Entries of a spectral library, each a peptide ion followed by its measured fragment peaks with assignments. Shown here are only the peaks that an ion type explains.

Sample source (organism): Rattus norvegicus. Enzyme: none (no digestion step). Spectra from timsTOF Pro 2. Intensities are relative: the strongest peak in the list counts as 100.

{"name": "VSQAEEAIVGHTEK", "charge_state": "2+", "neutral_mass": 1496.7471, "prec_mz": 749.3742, "MZ": [377.189, 386.201, 514.258, 515.245, 571.277, 644.276, 653.335, 656.328, 670.344, 690.839, 697.308, 715.315, 740.872, 783.430, 837.431, 854.475, 983.507, 1094.533, 1112.539, 1183.591, 1293.654, 1381.676, 1398.670, 1399.653, 1497.743], "intensity": [9, 6, 12, 6, 25, 12, 4, 16, 35, 4, 5, 13, 9, 29, 7, 29, 29, 4, 38, 31, 23, 14, 24, 4, 100], "label": ["y3", "b4", "y4", "b5", "y5", "b6", "y6-NH3", "y12++", "y6", "y13-H2O++", "b7-H2O", "b7", "precursor-NH3++", "y7", "y8-NH3", "y8", "y9", "y10-H2O", "y10", "y11", "y12-H2O", "y13-NH3", "y13", "y13 isotope", "precursor"]}
Confidence: 99%